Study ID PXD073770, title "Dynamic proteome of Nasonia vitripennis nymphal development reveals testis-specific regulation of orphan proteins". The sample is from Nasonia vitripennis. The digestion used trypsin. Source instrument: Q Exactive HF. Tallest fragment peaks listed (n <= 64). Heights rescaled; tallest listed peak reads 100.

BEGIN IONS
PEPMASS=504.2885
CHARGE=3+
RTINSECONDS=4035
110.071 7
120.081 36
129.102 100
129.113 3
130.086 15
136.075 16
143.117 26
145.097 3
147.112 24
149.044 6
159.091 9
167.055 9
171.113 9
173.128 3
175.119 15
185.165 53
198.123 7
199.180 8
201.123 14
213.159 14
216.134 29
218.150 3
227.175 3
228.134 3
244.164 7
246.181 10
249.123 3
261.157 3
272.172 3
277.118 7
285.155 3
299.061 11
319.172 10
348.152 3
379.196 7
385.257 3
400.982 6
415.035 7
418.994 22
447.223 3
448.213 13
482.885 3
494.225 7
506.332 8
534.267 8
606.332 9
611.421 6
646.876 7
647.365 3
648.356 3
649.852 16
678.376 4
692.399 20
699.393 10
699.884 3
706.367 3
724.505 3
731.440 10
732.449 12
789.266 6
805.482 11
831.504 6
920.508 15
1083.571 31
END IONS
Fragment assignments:
147.112	y1 +K
246.181	y2 +V
506.332	y4 +FL
692.399	y6 +GE
805.482	y7 +L
920.508	y8 +D
1083.571	y9 +Y
606.332	y10++ +K
649.852	y11++ +S
699.393	y12++ +V
213.159	b2 +IV
129.102	y1-H2O
130.086	y1-NH3
185.165	a2
379.196	int SKY
447.223	int LGEF
494.225	int SKYD
120.081	immonium F
136.075	immonium Y
Call: IVSKYDLGEFLVK [high]
Modified residues: none; Formula: C72H115N15O20; Theoretical neutral mass: 1509.8443 Da; Matched intensity: 55%; Backbone bonds with an ion: 10 of 12; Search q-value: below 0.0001; From protein: NAD(P)-binding domain-containing protein (100113525, A0A7M7G0W5); Position in protein: 171-183; Measured neutral mass: 1509.844 Da; Order taken from the database: G8-E9, F10-L11
Probably co-isolated: VGQLLIPIR (2+), giving y1 175.119, b3 285.155, y3 385.257, y5 611.421, y6 724.505